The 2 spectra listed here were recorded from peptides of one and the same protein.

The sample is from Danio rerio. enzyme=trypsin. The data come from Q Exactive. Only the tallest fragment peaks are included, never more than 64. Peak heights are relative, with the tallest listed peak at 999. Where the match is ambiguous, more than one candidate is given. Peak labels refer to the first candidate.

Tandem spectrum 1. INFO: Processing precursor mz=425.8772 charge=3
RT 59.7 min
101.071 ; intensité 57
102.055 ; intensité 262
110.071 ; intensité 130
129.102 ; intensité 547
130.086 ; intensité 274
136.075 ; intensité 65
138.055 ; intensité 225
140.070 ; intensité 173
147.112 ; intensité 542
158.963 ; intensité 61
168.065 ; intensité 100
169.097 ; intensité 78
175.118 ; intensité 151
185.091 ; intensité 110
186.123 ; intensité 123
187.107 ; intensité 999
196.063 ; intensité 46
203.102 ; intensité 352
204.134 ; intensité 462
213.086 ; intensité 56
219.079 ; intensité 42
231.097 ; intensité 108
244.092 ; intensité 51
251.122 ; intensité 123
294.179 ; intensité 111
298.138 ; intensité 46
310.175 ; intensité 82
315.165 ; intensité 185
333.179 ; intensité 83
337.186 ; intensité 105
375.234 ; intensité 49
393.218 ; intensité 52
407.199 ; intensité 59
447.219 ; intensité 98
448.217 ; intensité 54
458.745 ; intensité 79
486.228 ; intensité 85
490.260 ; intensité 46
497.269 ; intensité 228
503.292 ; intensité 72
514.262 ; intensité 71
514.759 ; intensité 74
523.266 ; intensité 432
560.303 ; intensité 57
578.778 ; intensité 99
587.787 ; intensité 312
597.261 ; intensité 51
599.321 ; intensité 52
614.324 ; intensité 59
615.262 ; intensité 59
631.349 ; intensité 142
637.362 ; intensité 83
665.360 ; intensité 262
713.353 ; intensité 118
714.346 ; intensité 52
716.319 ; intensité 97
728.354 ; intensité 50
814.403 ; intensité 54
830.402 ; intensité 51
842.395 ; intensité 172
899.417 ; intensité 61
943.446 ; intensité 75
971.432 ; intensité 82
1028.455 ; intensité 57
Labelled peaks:
| m/z | ion |
|---|---|
| 147.11 | y1 |
| 204.13 | y2 |
| 333.18 | y3 |
| 447.22 | y4 |
| 560.30 | y5 |
| 458.75 | y8^2 |
| 523.27 | y9^2 |
| 587.79 | y10^2 |
| 231.10 | b2 |
| 716.32 | b6 |
| 943.45 | b8 |
| 129.10 | y1-H2O |
| 130.09 | y1-NH3 |
| 186.12 | y2-H2O |
| 187.11 | y2-NH3 |
| 315.17 | y3-H2O |
| 514.26 | y9-H2O^2 |
| 578.78 | y10-H2O^2 |
| 213.09 | b2-H2O |
| 203.10 | a2 |
| 244.09 | internal-NE |
| 486.23 | internal-EERA |
| 102.06 | Imm-E |
Peptide call: TEERAELNEGK
Estimated probability: 0.99
Close rivals: -

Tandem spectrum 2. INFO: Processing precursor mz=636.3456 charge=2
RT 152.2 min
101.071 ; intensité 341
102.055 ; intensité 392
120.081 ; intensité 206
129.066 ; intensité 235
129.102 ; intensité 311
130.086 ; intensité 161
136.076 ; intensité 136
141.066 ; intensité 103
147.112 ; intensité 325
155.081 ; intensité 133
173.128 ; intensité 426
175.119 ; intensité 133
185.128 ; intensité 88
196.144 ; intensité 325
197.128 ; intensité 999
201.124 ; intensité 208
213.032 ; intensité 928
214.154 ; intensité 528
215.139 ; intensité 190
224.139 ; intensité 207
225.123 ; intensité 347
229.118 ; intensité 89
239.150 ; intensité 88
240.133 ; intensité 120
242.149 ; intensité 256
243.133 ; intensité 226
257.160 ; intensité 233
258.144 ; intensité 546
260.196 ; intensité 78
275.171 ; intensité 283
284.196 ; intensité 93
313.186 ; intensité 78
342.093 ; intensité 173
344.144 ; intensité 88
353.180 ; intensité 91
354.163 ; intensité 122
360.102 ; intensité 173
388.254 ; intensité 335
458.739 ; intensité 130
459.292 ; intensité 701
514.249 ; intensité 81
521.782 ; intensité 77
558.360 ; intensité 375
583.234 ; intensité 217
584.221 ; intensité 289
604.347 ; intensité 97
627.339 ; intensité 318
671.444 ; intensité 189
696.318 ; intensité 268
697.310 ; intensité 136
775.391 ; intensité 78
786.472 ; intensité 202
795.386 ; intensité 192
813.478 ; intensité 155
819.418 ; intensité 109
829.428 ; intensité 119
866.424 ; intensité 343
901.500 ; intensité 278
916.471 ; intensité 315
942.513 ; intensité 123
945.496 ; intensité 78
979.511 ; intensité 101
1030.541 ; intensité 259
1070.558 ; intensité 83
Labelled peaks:
| m/z | ion |
|---|---|
| 147.11 | y1 |
| 275.17 | y2 |
| 388.25 | y3 |
| 459.29 | y4 |
| 558.36 | y5 |
| 671.44 | y6 |
| 786.47 | y7 |
| 901.50 | y8 |
| 1030.54 | y9 |
| 242.15 | b2 |
| 129.10 | y1-H2O |
| 130.09 | y1-NH3 |
| 257.16 | y2-H2O |
| 258.14 | y2-NH3 |
| 224.14 | b2-H2O |
| 225.12 | b2-NH3 |
| 353.18 | b3-H2O |
| 354.16 | b3-NH3 |
| 583.23 | b5-H2O |
| 584.22 | b5-NH3 |
| 696.32 | b6-H2O |
| 795.39 | b7-H2O |
| 866.42 | b8-H2O |
| 979.51 | b9-H2O |
| 101.07 | a1 |
| 214.15 | a2 |
| 627.34 | precursor-H2O^2 |
| 185.13 | internal-AL |
| 201.12 | internal-DL-CO |
| 215.14 | internal-LE-CO |
| 229.12 | internal-DL |
| 243.13 | internal-LE |
| 284.20 | internal-LVA |
| 313.19 | internal-ALQ |
| 342.09 | internal-EDD-H2O |
| 344.14 | internal-DDL |
| 360.10 | internal-EDD |
| 102.06 | Imm-E |
Peptide call: QLEDDLVALQK
Estimated probability: 0.99
Close rivals: -

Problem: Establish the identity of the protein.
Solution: Tropomyosin alpha-1 chain (tpma, P13104).

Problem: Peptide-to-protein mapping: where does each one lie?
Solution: QLEDDLVALQK (38-48), TEERAELNEGK (179-189).

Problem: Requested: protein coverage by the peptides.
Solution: Residues covered: 22; residues in the protein: 284; coverage: 8%.